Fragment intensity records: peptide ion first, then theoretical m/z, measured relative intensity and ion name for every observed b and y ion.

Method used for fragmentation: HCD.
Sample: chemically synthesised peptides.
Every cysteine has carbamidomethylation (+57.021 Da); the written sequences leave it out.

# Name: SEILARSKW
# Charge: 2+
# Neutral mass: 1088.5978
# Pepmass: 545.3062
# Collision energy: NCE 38
        mz     height        Ion
   205.097      0.100         y1
   217.082      0.890         b2
   330.166      0.170         b3
   333.192      0.030         y2
   380.727      0.050       y6^2
   420.224      0.030         y3
   437.269      0.080       y7^2
   501.790      0.010       y8^2
   576.325      0.090         y4
   647.362      0.610         y5
   757.420      0.020         b7
   760.446      1.000         y6
   873.531      0.560         y7
   885.515      0.160         b8
  1002.573      0.020         y8
//

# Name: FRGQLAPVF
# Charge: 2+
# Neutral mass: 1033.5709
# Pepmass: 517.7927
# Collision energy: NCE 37
        mz     height        Ion
   166.086      0.360         y1
   245.132      0.020       b4^2
   265.155      0.120         y2
   301.674      0.040       b5^2
   304.177      0.030         b2
   337.193      0.050       b6^2
   361.198      0.020         b3
   362.207      0.170         y3
   385.719      0.040       b7^2
   489.257      0.130         b4
   602.341      0.290         b5
   673.378      1.000         b6
   674.387      0.280         y6
   770.431      0.040         b7
   869.499      0.150         b8
//

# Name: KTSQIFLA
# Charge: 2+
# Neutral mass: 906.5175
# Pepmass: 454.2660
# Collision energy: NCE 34
        mz     height        Ion
   203.139      0.370         y2
   223.124      0.010       b4^2
   230.150      0.040         b2
   279.666      0.020       b5^2
   317.182      0.020         b3
   353.200      0.010       b6^2
   445.241      0.370         b4
   558.325      1.000         b5
   705.393      0.560         b6
   818.477      0.050         b7
//

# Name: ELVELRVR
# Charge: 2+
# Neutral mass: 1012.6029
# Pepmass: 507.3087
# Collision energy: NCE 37
        mz     height        Ion
   175.119      0.965         y1
   243.134      0.907         b2
   272.190      1.000       y4^2
   274.187      0.267         y2
   336.711      0.116       y5^2
   342.202      0.140         b3
   386.245      0.500       y6^2
   430.288      0.105         y3
   442.787      0.942       y7^2
   471.245      0.058         b4
   543.373      0.267         y4
   584.329      0.012         b5
   672.415      0.512         y5
   740.430      0.337         b6
   771.484      0.488         y6
   839.499      0.128         b7
   884.568      0.047         y7
//

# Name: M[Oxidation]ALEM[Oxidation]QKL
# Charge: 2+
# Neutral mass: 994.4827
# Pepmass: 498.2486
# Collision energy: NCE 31
        mz     height        Ion
   132.102      0.140         y1
   219.080      0.940         b2
   260.197      0.380         y2
   332.164      0.600         b3
   332.670      0.020       y5^2
   388.255      0.130         y3
   389.212      0.180       y6^2
   424.731      0.030       y7^2
   432.701      0.040       b7^2
   461.206      0.160         b4
   535.291      0.400         y4
   664.333      0.980         y5
   736.300      0.080         b6
   777.417      1.000         y6
   848.455      0.370         y7
//

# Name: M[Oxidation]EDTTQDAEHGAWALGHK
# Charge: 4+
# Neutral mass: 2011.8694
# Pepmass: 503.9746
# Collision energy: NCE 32
        mz     height        Ion
   147.113      0.320         y1
   227.642      0.070       y4^2
   263.161      0.040       y5^2
   277.085      0.330         b2
   284.172      0.220         y2
   326.175      0.060       y9^3
   341.193      0.760         y3
   392.112      0.330         b3
   392.868      0.060      y11^3
   454.277      0.660         y4
   488.759      0.570       y9^2
   493.160      0.350         b4
   525.314      0.480         y5
   553.281      0.150      y10^2
   588.799      0.440      y11^2
   646.313      1.000      y12^2
   710.342      0.180      y13^2
   711.394      0.260         y6
   760.866      0.070      y14^2
   839.452      0.450         y8
   976.511      0.080         y9
//

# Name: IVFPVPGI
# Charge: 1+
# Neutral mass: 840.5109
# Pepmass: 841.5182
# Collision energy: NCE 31
        mz     height        Ion
   213.160      0.170         b2
   286.176      1.000         y3
   360.228      0.110         b3
   385.245      0.020         y4
   457.281      0.150         b4
   482.297      0.090         y5
   556.349      0.060         b5
   629.366      0.080         y6
//